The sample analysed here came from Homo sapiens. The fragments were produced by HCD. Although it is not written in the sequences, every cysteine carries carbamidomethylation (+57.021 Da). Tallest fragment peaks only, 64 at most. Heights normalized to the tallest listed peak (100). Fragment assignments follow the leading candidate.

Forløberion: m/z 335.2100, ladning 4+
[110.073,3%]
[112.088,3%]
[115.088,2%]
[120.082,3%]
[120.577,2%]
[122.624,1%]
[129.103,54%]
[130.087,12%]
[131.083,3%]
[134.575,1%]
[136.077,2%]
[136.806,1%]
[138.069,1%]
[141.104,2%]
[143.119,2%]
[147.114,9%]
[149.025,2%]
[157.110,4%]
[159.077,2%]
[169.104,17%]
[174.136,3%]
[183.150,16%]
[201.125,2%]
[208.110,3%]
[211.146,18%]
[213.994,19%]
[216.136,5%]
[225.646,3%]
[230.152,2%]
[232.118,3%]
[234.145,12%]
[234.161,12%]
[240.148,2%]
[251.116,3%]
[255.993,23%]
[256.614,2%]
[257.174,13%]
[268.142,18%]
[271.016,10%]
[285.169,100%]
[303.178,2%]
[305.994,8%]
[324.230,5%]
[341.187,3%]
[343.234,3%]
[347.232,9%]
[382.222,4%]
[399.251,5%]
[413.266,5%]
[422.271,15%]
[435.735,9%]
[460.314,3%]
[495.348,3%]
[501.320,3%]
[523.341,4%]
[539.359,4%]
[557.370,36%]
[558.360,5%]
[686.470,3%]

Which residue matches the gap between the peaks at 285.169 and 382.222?
The gap equals 97.053 and corresponds to proline (P), which has a residue mass of 97.053.

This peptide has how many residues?
12 residues in total.

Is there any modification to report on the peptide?
The answer is no.

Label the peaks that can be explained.
y1+ 147.11, y2+ 234.15, y3+ 347.23, y4+ 460.31, y5+ 557.37, y6++ 343.23, y8++ 422.27, b2+ 285.17, b3+ 382.22, y1-H2O+ 129.10, y1-NH3+ 130.09, y2-H2O+ 216.14, y5-H2O+ 539.36, y8-H2O++ 413.27, b2-NH3+ 268.14, b2-NH3++ 134.58, a2+ 257.17, int(GT-CO) 131.08, int(GT) 159.08, int(PI-CO) 183.15, int(IS) 201.13, int(PI) 211.15, int(TK) 230.15, int(PLI) 324.23, imm. R-NH3 112.09

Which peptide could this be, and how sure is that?
RQPIGTKPLISK
Chance of being right: 0.90

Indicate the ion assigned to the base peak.
Ion b2+ is the peak at m/z 285.169: the first 2 residues (RQ), charge 1+.